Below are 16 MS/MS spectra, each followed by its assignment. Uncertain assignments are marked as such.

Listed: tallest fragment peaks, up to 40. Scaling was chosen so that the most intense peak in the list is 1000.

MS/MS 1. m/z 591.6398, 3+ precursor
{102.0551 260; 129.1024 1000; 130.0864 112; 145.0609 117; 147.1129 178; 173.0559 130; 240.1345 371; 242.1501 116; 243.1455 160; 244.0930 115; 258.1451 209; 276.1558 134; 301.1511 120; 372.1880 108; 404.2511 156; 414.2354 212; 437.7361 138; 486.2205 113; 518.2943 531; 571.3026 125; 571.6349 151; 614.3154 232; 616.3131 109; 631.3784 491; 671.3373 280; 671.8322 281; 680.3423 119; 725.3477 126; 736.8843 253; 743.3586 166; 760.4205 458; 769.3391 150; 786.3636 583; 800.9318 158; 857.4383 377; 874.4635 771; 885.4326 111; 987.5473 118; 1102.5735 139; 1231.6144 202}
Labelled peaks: 147.1129 is y1 +K | 276.1558 is y2 +E | 404.2511 is y3 +K | 518.2943 is y4 +N | 631.3784 is y5 +I | 760.4205 is y6 +E | 874.4635 is y7 +N | 437.7361 is y7++ | 987.5473 is y8 +I | 1102.5735 is y9 +D | 1231.6144 is y10 +E | 616.3131 is y10++ | 680.3423 is y11++ +Q | 736.8843 is y12++ +I | 800.9318 is y13++ +K | 129.1024 is y1-H2O | 130.0864 is y1-NH3 | 258.1451 is y2-H2O | 857.4383 is y7-NH3 | 671.3373 is y11-H2O++ | 671.8322 is y11-NH3++ | 242.1501 is int IQ | 243.1455 is int NK | 244.0930 is int NE | 372.1880 is int NKE | 486.2205 is int IQED | 102.0551 is immonium E
Candidates:
#1 [Acetyl]-EKIQEDINEINKEK as its M+1 isotope (high)
Share of listed intensity explained: 73% | Bond coverage: 13 of 13

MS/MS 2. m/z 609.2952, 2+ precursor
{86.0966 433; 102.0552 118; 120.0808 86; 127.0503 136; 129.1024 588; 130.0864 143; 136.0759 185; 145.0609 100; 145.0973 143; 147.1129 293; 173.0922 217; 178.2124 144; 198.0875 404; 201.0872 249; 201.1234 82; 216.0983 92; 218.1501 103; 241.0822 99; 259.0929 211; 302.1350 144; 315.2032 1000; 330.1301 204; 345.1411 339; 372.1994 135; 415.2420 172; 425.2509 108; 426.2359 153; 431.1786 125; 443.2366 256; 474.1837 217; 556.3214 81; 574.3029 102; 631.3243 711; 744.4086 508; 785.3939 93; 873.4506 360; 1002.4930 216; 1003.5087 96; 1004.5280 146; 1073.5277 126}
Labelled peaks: 147.1129 is y1 +K | 218.1501 is y2 +A | 315.2032 is y3 +P | 574.3029 is y5 +MQ | 631.3243 is y6 +G | 744.4086 is y7 +L | 873.4506 is y8 +E | 1002.4930 is y9 +E | 1073.5277 is y10 +A | 129.1024 is y1-H2O | 130.0864 is y1-NH3 | 201.1234 is y2-NH3 | 425.2509 is y4-H2O | 426.2359 is y4-NH3 | 173.0922 is int AE-CO | 201.0872 is int AE | 241.0822 is int EE-H2O | 259.0929 is int EE | 330.1301 is int AEE | 86.0966 is immonium L/I | 102.0552 is immonium E | 1003.5087 is y9 iso1
Candidates:
#1 [Acetyl]-TAEELGMQPAK as its M+1 isotope (high)
Share of listed intensity explained: 67% | Bond coverage: 9 of 10

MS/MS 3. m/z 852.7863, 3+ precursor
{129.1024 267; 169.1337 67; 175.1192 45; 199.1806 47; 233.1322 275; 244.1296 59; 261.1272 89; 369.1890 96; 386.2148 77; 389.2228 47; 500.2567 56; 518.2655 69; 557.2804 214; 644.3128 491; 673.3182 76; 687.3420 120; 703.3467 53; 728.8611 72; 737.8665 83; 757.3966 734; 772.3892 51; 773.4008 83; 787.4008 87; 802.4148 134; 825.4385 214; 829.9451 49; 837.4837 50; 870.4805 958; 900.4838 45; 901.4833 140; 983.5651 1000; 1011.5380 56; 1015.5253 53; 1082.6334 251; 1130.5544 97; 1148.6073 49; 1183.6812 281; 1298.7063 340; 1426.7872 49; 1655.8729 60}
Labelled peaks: 175.1192 is y1 +R | 386.2148 is y3 +PN | 500.2567 is y4 +N | 557.2804 is y5 +G | 644.3128 is y6 +S | 757.3966 is y7 +I | 870.4805 is y8 +I | 983.5651 is y9 +I | 1082.6334 is y10 +V | 1183.6812 is y11 +T | 1298.7063 is y12 +D | 1655.8729 is y15 +NDK | 261.1272 is b2 +M[Oxidation]L | 389.2228 is b3 +K | 518.2655 is b4 +E | 703.3467 is b6 +QG | 802.4148 is b7 +V | 901.4833 is b8 +V | 1015.5253 is b9 +N | 1130.5544 is b10 +D | 687.3420 is b12++ +KD | 737.8665 is b13++ +T | 787.4008 is b14++ +V | 900.4838 is b16++ +II | 369.1890 is y3-NH3 | 1011.5380 is y19-NH3++ | 837.4837 is b8-CH4SO | 728.8611 is b13-H2O++ | 233.1322 is a2 | 244.1296 is int DK
Candidates:
#1 M[Oxidation]LKEQGVVNDKDTVIIISGNPNR (high)
Share of listed intensity explained: 87% | Bond coverage: 19 of 22

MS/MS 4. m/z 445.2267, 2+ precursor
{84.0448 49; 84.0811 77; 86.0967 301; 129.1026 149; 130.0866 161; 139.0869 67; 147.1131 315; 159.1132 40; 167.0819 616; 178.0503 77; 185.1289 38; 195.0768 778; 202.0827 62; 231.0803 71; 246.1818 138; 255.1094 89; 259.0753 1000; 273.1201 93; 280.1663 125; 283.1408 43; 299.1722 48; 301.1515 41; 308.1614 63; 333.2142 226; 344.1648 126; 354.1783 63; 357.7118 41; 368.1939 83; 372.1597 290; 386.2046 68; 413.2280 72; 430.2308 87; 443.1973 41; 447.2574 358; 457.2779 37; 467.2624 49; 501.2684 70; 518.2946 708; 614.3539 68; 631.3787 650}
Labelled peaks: 147.1131 is y1 +K | 246.1818 is y2 +V | 333.2142 is y3 +S | 447.2574 is y4 +N | 518.2946 is y5 +A | 631.3787 is y6 +L | 259.0753 is b2 +[Glu->pyro-Glu]-EM[Oxidation] | 372.1597 is b3 +L | 443.1973 is b4 +A | 129.1026 is y1-H2O | 130.0866 is y1-NH3 | 430.2308 is y4-NH3 | 501.2684 is y5-NH3 | 614.3539 is y6-NH3 | 195.0768 is b2-CH4SO | 308.1614 is b3-CH4SO | 84.0448 is a1 | 231.0803 is a2 | 344.1648 is a3 | 413.2280 is parent-CH4SO++ | 185.1289 is int LA | 202.0827 is int NS | 255.1094 is int ANS-H2O | 273.1201 is int ANS | 283.1408 is int NSV-H2O | 299.1722 is int LAN | 301.1515 is int NSV | 386.2046 is int LANS | 84.0811 is immonium K-NH3 | 86.0967 is immonium L/I
Candidates:
#1 [Glu->pyro-Glu]-EM[Oxidation]LANSVK (high)
Share of listed intensity explained: 84% | Bond coverage: 6 of 7 | Protein's organism: Borreliella burgdorferi

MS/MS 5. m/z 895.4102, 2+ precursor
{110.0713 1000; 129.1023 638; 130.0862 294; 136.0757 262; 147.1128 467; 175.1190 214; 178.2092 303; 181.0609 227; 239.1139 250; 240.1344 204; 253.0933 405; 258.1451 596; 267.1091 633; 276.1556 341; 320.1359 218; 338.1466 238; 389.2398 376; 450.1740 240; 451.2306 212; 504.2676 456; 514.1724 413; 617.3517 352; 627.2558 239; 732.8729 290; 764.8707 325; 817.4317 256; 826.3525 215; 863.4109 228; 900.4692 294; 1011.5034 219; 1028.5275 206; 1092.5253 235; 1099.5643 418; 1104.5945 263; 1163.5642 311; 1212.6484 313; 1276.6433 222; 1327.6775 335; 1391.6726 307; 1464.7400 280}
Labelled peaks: 147.1128 is y1 +K | 276.1556 is y2 +E | 389.2398 is y3 +L | 504.2676 is y4 +D | 617.3517 is y5 +I | 817.4317 is y7 +AE | 1092.5253 is y9 +QM[Oxidation] | 1163.5642 is y10 +A | 1276.6433 is y11 +L | 1391.6726 is y12 +D | 764.8707 is y13++ +H | 514.1724 is b4 | 627.2558 is b5 +L | 826.3525 is b7 +AQ | 129.1023 is y1-H2O | 130.0862 is y1-NH3 | 258.1451 is y2-H2O | 900.4692 is y8-CH4SO | 1028.5275 is y9-CH4SO | 1099.5643 is y10-CH4SO | 1212.6484 is y11-CH4SO | 1327.6775 is y12-CH4SO | 1464.7400 is y13-CH4SO | 732.8729 is y13-CH4SO++ | 450.1740 is b4-CH4SO | 863.4109 is parent-CH4SO++ | 253.0933 is int HD | 110.0713 is immonium H
Candidates:
#1 NM[Oxidation]HDLAQM[Oxidation]AEIDLEK (high)
Share of listed intensity explained: 76% | Bond coverage: 12 of 14

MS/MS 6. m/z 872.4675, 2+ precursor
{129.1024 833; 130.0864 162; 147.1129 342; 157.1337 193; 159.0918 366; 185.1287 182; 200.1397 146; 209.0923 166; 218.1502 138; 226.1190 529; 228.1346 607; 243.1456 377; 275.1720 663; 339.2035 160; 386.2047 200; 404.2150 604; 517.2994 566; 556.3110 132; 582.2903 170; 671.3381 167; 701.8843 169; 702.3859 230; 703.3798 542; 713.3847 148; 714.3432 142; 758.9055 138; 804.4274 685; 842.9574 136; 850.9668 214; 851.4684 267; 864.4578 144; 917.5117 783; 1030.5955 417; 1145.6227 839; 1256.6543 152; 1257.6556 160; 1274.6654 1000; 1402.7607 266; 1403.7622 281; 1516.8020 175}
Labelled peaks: 147.1129 is y1 +K | 218.1502 is y2 +A | 275.1720 is y3 +G | 404.2150 is y4 +E | 517.2994 is y5 +L | 703.3798 is y6 +W | 804.4274 is y7 +T | 917.5117 is y8 +L | 1030.5955 is y9 +I | 1145.6227 is y10 +D | 1274.6654 is y11 +E | 1402.7607 is y12 +K | 701.8843 is y12++ | 1516.8020 is y13 +N | 758.9055 is y13++ | 129.1024 is y1-H2O | 130.0864 is y1-NH3 | 200.1397 is y2-H2O | 386.2047 is y4-H2O | 1256.6543 is y11-H2O | 228.1346 is int LN | 243.1456 is int NK | 159.0918 is immonium W | 702.3859 is y12++ iso1 | 1257.6556 is y11-H2O iso1 | 1403.7622 is y12 iso1
Candidates:
#1 [Acetyl]-ALNKEDILTWLEGAK as its M+1 isotope (fairly high)
#2 [Acetyl]-ALN[Deamidated]KEDILTWLEGAK (very low)
Deamidation and a 13C precursor both add about 1 Da.
Share of listed intensity explained: 80% | Bond coverage: 13 of 14

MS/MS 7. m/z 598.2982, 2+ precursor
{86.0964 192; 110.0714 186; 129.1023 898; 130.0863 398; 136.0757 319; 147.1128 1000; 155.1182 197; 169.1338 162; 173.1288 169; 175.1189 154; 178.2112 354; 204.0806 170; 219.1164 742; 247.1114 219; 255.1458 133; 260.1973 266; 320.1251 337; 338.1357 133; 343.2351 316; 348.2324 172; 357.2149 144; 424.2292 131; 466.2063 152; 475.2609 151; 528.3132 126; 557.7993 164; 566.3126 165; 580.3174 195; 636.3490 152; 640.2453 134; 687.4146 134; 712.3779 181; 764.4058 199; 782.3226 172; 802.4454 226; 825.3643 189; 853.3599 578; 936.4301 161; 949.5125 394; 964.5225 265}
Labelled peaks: 147.1128 is y1 +K | 343.2351 is y3 +PV | 528.3132 is y5 +NA | 466.2063 is b5 | 782.3226 is b7 +W[Oxidation]N | 853.3599 is b8 +A | 129.1023 is y1-H2O | 130.0863 is y1-NH3 | 825.3643 is a8 | 110.0714 is immonium H
Candidates:
#1 GGVDHW[Oxidation]NAPVK (high)
Share of listed intensity explained: 38% | Bond coverage: 5 of 10

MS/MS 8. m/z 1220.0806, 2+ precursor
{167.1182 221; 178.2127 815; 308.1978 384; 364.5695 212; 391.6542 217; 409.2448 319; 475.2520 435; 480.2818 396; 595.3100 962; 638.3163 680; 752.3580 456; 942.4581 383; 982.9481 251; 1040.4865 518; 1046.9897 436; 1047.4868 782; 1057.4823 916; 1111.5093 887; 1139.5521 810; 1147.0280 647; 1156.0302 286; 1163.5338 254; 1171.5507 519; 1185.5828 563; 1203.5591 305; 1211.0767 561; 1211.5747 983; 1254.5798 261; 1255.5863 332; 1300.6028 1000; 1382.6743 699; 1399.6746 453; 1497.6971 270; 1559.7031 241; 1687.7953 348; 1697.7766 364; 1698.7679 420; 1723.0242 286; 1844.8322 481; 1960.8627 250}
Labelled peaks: 475.2520 is y4 | 638.3163 is y5 +Y | 752.3580 is y6 +N | 1040.4865 is y8 +C[Carbamidomethyl]K | 1139.5521 is y9 +V | 1254.5798 is y10 +D | 1382.6743 is y11 +K | 1497.6971 is y12 +D | 1697.7766 is y14 +AE | 1844.8322 is y15 +F | 1171.5507 is y20++ | 308.1978 is b3 +PPL | 409.2448 is b4 +T | 480.2818 is b5 +A | 595.3100 is b6 +D | 942.4581 is b9 +FAE | 1057.4823 is b10 +D | 1185.5828 is b11 +K | 1300.6028 is b12 +D | 1399.6746 is b13 +V | 1559.7031 is b14 +C[Carbamidomethyl] | 1687.7953 is b15 +K | 982.9481 is b17++ +NY | 1046.9897 is b18++ +Q | 1111.5093 is b19++ +E | 1147.0280 is b20++ +A | 167.1182 is a2 | 1211.0767 is parent-H2O++ | 1211.5747 is parent-NH3++ | 1047.4868 is b18++ iso1 | 1255.5863 is y10 iso1 | 1698.7679 is y14 iso1
Candidates:
#1 PPLTADFAEDKDVC[Carbamidomethyl]KNYQEAK (high)
Share of listed intensity explained: 87% | Bond coverage: 18 of 20

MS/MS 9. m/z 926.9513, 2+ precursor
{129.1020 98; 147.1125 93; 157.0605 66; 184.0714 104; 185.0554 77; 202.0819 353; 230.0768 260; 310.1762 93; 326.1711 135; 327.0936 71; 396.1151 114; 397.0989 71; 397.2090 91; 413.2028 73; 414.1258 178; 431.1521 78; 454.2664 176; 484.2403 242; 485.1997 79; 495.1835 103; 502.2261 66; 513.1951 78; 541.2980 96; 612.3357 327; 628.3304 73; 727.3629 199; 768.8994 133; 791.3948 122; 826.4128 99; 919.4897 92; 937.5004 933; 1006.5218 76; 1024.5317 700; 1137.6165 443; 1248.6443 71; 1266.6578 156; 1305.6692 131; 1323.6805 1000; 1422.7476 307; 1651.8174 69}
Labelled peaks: 147.1125 is y1 +K | 310.1762 is y2 +Y | 397.2090 is y3 +S | 484.2403 is y4 +S | 612.3357 is y5 +K | 727.3629 is y6 +D | 937.5004 is y8 +PL | 1024.5317 is y9 +S | 1137.6165 is y10 +L | 1266.6578 is y11 +E | 1323.6805 is y12 +G | 1422.7476 is y13 +V | 768.8994 is y14++ +N | 1651.8174 is y15 +N[Deamidated] | 826.4128 is y15++ | 202.0819 is b2 +SN | 431.1521 is b4 +N[Deamidated]N | 129.1020 is y1-H2O | 919.4897 is y8-H2O | 1006.5218 is y9-H2O | 1248.6443 is y11-H2O | 1305.6692 is y12-H2O | 184.0714 is b2-H2O | 185.0554 is b2-NH3 | 414.1258 is b4-NH3 | 513.1951 is b5-NH3 | 230.0768 is int NN[Deamidated] | 326.1711 is int PLD | 413.2028 is int SPLD | 454.2664 is int PLDK | 541.2980 is int PLDKS | 628.3304 is int PLDKSS
Candidates:
#1 SNN[Deamidated]NVGELSPLDKSSYK (fairly high)
#2 SNNN[Deamidated]VGELSPLDKSSYK (very low)
Positional isomers that this scan does not fully resolve.
Share of listed intensity explained: 91% | Bond coverage: 14 of 16

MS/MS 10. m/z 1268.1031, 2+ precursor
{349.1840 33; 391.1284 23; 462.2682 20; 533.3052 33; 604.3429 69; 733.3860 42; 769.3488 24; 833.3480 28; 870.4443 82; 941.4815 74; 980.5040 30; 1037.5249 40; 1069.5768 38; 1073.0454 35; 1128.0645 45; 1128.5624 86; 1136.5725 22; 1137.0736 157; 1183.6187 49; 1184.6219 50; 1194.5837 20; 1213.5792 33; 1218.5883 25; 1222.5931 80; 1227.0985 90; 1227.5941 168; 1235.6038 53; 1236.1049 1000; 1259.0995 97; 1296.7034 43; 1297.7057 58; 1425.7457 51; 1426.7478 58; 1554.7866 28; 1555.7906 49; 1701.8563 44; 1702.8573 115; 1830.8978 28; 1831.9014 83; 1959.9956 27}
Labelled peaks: 349.1840 is y3 +SSR | 462.2682 is y4 +L | 533.3052 is y5 +A | 604.3429 is y6 +A | 733.3860 is y7 +E | 870.4443 is y8 +H | 941.4815 is y9 +A | 1069.5768 is y10 +K | 1184.6219 is y11 +N[Deamidated] | 1297.7057 is y12 +L | 1426.7478 is y13 +E | 1555.7906 is y14 +E | 1702.8573 is y15 +F | 1831.9014 is y16 +E | 1959.9956 is y17 +K | 980.5040 is y17++ | 1037.5249 is y18++ +N | 1073.0454 is y19++ +A | 1137.0736 is y20++ +Q | 1194.5837 is y21++ +D | 391.1284 is b3 +M[Oxidation]DQ | 833.3480 is b7 | 1128.0645 is y20-H2O++ | 1128.5624 is y20-NH3++ | 769.3488 is b7-CH4SO | 1236.1049 is parent-CH4SO++ | 1259.0995 is parent-H2O++
Candidates:
#1 M[Oxidation]DQANKEFEELN[Deamidated]KAHEAALSSR (low)
#2 M[Oxidation]DQANKEFEELNKAHEAALSSR as its M+1 isotope (very low)
Deamidation and a 13C precursor both add about 1 Da.

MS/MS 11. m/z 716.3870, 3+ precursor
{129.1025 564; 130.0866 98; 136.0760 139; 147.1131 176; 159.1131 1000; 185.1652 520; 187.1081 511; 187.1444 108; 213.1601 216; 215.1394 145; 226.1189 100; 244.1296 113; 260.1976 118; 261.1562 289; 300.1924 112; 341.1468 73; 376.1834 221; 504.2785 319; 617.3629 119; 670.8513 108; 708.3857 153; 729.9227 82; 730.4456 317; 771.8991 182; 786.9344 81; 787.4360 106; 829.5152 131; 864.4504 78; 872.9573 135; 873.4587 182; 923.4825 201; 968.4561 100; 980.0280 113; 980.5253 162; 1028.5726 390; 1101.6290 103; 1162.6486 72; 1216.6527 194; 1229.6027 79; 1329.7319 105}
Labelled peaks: 147.1131 is y1 +K | 261.1562 is y2 +N | 376.1834 is y3 +D | 504.2785 is y4 +K | 617.3629 is y5 +I | 730.4456 is y6 +L | 829.5152 is y7 +V | 1101.6290 is y10 +NSA | 1216.6527 is y11 +D | 1329.7319 is y12 +I | 786.9344 is y14++ +DK | 872.9573 is y16++ +GN[Deamidated] | 923.4825 is y17++ +T | 980.0280 is y18++ +L | 187.1081 is b2 +SV | 300.1924 is b3 +L | 129.1025 is y1-H2O | 130.0866 is y1-NH3 | 244.1296 is y2-NH3 | 864.4504 is y16-NH3++ | 159.1131 is a2 | 185.1652 is int VL-CO | 187.1444 is int LT-CO | 213.1601 is int VL | 215.1394 is int LT | 787.4360 is y14++ iso1 | 873.4587 is y16++ iso1 | 980.5253 is y18++ iso1
Candidates:
#1 SVLTGN[Deamidated]DKIDNSAVLIKDNK as its M+2 isotope (high)
Share of listed intensity explained: 80% | Bond coverage: 14 of 19

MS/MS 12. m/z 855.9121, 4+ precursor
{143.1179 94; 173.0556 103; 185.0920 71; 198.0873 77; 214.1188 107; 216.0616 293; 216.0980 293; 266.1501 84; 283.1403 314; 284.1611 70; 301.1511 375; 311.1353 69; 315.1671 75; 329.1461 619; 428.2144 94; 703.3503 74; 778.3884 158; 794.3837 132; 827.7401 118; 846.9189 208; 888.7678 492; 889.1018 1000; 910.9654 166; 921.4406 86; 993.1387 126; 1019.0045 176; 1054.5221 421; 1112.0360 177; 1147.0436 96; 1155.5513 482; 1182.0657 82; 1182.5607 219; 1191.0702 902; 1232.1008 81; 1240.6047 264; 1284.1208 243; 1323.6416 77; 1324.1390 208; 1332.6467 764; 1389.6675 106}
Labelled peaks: no ion series assigned
Candidates: no peptide assigned

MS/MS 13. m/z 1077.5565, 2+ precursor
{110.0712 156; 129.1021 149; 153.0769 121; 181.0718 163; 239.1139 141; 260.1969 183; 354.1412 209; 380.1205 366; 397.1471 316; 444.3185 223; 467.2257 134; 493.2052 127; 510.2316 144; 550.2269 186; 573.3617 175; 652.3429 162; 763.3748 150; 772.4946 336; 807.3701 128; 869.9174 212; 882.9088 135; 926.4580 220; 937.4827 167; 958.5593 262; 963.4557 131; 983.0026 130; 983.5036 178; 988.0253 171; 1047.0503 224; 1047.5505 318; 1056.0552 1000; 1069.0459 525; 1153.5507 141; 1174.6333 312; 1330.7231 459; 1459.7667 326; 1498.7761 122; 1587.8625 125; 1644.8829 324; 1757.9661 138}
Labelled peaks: 260.1969 is y2 +LK | 444.3185 is y4 +AI | 573.3617 is y5 +E | 772.4946 is y7 +AK | 958.5593 is y9 +AD | 1174.6333 is y11 +TD | 1330.7231 is y13 +GV | 1459.7667 is y14 +E | 1587.8625 is y15 +K | 1644.8829 is y16 +G | 1757.9661 is y17 +L | 129.1021 is y1-H2O | 110.0712 is immonium H
Candidates:
#1 [Acetyl]-HTDLGKEGVTDADAKEAILK as its M+1 isotope (high)
Share of listed intensity explained: 34% | Bond coverage: 11 of 19

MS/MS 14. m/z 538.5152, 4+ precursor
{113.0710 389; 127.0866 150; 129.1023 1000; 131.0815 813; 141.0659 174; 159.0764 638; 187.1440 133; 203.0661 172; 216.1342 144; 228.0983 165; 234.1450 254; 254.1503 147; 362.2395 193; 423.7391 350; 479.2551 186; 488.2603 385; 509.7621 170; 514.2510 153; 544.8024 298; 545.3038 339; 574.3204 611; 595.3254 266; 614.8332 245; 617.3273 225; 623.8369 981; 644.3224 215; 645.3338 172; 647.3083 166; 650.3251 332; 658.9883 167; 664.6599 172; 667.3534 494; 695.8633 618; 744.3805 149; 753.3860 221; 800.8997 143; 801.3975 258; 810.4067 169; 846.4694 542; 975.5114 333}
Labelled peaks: 234.1450 is y2 +SK | 362.2395 is y3 +K | 574.3204 is y5 +PD | 846.4694 is y8 +GSK | 423.7391 is y8++ | 975.5114 is y9 +E | 488.2603 is y9++ | 544.8024 is y10++ +L | 595.3254 is y11++ +T | 623.8369 is y12++ +G | 667.3534 is y13++ +S | 695.8633 is y14++ +G | 650.3251 is y19+++ | 129.1023 is y1-H2O | 216.1342 is y2-H2O | 479.2551 is y9-H2O++ | 614.8332 is y12-H2O++ | 800.8997 is y16-H2O++ | 801.3975 is y16-NH3++ | 131.0815 is int GT-CO | 141.0659 is int GT-H2O | 159.0764 is int GT | 203.0661 is int SD | 545.3038 is y10++ iso1
Candidates:
#1 [Acetyl]-GTSDKNNGSGTLEGSKPDKSK as its M+2 isotope (low)
#2 [Acetyl]-GTSDKNN[Deamidated]GSGTLEGSKPDKSK as its M+1 isotope (low)
Deamidation and a 13C precursor both add about 1 Da.

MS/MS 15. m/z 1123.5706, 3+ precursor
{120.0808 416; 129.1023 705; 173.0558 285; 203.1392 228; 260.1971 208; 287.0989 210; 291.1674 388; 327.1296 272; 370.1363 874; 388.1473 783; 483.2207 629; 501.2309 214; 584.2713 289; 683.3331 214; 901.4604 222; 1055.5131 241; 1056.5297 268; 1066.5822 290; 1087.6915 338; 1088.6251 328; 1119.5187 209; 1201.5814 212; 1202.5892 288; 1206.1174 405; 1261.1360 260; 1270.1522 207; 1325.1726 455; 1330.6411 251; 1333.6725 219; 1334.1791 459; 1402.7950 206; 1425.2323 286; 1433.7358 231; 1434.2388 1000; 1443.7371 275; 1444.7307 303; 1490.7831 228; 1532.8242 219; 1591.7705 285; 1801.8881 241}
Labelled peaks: no ion series assigned
Candidates: no peptide assigned

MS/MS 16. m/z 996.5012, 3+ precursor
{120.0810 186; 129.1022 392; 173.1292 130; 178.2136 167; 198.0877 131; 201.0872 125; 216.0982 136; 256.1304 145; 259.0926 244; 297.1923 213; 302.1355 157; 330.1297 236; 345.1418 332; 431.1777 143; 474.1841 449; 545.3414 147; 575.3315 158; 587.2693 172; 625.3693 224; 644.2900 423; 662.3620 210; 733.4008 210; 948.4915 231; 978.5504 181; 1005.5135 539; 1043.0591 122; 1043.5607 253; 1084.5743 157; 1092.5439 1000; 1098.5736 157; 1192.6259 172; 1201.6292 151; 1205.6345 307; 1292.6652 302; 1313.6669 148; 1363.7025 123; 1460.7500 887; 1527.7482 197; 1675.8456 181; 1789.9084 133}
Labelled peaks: no ion series assigned
Candidates: unassigned

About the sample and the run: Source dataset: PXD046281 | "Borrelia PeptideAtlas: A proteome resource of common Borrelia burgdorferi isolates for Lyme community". The biological material was derived from Borreliella burgdorferi.